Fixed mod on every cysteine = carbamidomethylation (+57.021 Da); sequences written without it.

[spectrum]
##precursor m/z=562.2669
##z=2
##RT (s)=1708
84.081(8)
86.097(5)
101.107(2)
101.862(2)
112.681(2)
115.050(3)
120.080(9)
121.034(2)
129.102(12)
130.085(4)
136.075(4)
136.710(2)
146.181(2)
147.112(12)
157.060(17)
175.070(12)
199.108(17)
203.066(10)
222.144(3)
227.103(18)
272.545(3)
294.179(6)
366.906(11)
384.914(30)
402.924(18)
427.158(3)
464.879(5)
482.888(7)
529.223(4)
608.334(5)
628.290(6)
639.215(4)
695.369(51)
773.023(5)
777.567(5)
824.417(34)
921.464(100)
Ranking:
#1 SDPESTNVFK	0.99
Elemental formula: C48H74N12O19; Calculated monoisotopic mass: 1122.5193 Da; Precursor mass error: -0.1 ppm; Bonds covered: 6 of 9; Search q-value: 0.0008; Neutral mass: 1122.519 Da; Order not fixed by the main ion series: S1-D2, T6-V8
Peak labels:
| m/z | ion |
|---|---|
| 84.081 | immonium K-NH3 |
| 101.107 | immonium K |
| 120.080 | immonium F |
| 129.102 | y1-H2O |
| 130.085 | y1-NH3 |
| 147.112 | y1 |
| 175.070 | a2 |
| 199.108 | PE-CO internal |
| 203.066 | b2 |
| 227.103 | PE internal |
| 294.179 | y2 |
| 529.223 | PESTN internal |
| 608.334 | y5 |
| 628.290 | PESTNV internal |
| 695.369 | y6 |
| 824.417 | y7 |
| 921.464 | y8 |

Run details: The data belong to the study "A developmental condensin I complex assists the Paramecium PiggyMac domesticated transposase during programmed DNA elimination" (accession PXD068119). Sample: Paramecium tetraurelia. Digestion enzyme: trypsin. Instrument: timsTOF Pro 2.